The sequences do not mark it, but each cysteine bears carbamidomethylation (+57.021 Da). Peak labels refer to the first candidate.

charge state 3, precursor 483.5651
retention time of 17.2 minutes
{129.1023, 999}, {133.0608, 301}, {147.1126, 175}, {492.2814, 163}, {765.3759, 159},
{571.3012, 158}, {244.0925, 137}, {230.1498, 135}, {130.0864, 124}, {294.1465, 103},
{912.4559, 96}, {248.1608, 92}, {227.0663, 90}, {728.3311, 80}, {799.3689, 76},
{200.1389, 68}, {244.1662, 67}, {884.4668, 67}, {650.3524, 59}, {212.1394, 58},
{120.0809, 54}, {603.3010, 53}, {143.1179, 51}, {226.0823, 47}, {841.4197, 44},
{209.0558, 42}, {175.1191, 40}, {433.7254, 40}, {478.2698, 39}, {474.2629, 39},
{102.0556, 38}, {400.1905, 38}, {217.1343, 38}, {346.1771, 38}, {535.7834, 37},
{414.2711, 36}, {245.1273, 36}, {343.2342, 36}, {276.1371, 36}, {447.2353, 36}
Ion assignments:
mz,ion
147.1126,y1 +K
294.1465,y2 +M(+15.99)
478.2698,y4 +AL
603.3010,y10^2
244.0925,b2 +DQ
129.1023,y1-H2O
130.0864,y1-NH3
230.1498,y2-CH4SO
276.1371,y2-H2O
343.2342,y3-CH4SO
414.2711,y4-CH4SO
571.3012,y10-CH4SO^2
226.0823,b2-H2O
227.0663,b2-NH3
102.0556,E immonium
Matches:
1. DQAQRDQEALM(+15.99)K - 90%
Molecular formula: C57H97N19O23S | Theoretical neutral mass: 1447.6725 Da | Precursor mass error: +0.6 ppm | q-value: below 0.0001 | From protein: FERM domain-containing protein (DPMN_055454, A0A9D4CQT9) | Position in protein: 447-458 | Precursor neutral mass: 1447.673 Da

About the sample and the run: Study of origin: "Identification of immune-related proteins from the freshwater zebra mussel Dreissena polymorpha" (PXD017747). Species sampled: Dreissena polymorpha. Protein digestion was performed with trypsin. MS instrument: Q Exactive HF.